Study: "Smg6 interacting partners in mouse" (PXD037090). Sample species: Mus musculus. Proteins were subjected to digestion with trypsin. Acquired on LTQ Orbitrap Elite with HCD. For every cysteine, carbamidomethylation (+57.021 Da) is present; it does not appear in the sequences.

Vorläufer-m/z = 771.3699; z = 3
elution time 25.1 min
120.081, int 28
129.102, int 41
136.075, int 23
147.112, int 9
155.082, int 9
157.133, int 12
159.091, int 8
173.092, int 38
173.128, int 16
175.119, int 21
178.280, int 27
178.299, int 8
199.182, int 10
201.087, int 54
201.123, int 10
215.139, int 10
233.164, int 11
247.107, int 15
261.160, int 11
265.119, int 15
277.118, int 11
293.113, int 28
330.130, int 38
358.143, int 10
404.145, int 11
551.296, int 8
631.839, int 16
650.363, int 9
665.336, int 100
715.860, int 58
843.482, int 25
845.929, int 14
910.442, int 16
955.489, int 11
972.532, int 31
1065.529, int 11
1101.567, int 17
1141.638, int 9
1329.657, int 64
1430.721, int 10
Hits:
1. AEEYEFLTPMEEAPKGMLAR | 99%
Modifications: none | Molecular formula: C102H158N24O33S2 | Theoretical neutral mass: 2311.0865 Da | Share of listed intensity explained: 75% | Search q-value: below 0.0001 | Protein: Rho GDP-dissociation inhibitor 1 (Arhgdia, Q99PT1) | Protein positions: 153-172
Identified fragments: 120.081 = F immonium, 136.075 = Y immonium, 173.092 = a2, 175.119 = y1, 201.087 = b2, 215.139 = int. LT, 233.164 = int. FL-CO, 261.160 = int. FL, 265.119 = int. EY-CO, 277.118 = int. EF, 293.113 = int. EY, 330.130 = b3, 358.143 = int. PME, 551.296 = y10^2, 665.336 = y12^2, 715.860 = y13^2, 843.482 = y8, 845.929 = y15^2, 910.442 = y16^2, 955.489 = y9-NH3, 972.532 = y9, 1101.567 = y10, 1329.657 = y12, 1430.721 = y13